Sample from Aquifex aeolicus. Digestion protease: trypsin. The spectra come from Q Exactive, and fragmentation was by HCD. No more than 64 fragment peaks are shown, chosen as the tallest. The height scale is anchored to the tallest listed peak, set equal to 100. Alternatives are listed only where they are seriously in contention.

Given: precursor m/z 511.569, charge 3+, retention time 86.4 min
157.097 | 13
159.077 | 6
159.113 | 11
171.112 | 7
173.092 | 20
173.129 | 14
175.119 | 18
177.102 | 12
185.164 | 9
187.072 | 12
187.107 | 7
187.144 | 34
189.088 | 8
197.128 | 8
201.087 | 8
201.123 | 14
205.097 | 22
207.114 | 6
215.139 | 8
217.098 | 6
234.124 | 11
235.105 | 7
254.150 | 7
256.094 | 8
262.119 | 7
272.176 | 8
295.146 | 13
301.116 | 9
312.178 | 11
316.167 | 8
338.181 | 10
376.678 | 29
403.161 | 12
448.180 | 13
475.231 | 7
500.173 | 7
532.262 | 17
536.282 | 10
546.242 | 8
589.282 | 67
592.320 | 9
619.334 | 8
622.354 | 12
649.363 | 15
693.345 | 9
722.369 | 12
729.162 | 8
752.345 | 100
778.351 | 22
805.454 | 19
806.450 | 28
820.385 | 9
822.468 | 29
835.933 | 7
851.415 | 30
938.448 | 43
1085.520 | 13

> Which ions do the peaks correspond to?
y6 752.345
y5 589.282
y8 938.448
y7 851.415
y6++ 376.678
b2 205.097
y1 175.119
y4 532.262
y9 1085.520
y5++ 295.146
b4 448.180
a2 177.102
int(GE) 187.072
int(NF-CO) 234.124
int(SV-CO) 159.113
y2 338.181
int(GEN) 301.116
int(SV) 187.107
int(NF) 262.119
int(FS) 235.105
int(GE-CO) 159.077
int(FS-H2O) 217.098
int(FS-CO) 207.114

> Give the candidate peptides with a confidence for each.
FGENFSVYGGHYR - 99%

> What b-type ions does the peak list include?
b2 and b4.

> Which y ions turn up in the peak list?
y1, y2, y4, y5, y6, y7, y8 and y9.

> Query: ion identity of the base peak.
What appears at m/z 752.345 is y6, namely the last 6 residues (YGGHYR), charge 1+.